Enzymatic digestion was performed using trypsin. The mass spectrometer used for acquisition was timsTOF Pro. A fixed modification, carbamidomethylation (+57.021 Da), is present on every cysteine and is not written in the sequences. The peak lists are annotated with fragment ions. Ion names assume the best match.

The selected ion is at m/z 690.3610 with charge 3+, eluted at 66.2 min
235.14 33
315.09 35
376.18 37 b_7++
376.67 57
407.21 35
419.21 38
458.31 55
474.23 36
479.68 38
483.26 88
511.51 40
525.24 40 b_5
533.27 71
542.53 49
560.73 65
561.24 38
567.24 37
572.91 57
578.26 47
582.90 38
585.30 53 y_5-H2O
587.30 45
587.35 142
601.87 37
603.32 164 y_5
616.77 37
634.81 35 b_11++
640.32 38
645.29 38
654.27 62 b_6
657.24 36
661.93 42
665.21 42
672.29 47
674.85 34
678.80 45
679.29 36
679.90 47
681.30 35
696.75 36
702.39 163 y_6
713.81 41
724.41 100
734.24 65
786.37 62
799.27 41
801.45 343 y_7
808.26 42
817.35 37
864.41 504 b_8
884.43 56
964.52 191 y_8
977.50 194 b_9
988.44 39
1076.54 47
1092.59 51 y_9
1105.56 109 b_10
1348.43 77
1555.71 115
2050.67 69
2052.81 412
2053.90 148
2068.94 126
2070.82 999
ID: SHKGDEPLLQYVVNNSLR
Confidence: 99%
Modifications: none; Molecular formula: C90H145N27O29; Calculated mass: 2068.0702 Da; Precursor mass error: -4.3 ppm; Share of listed intensity explained: 32%; Bond coverage: 9 of 17; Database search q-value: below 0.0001; Residues the ladder does not order: S1-D5, N14-R18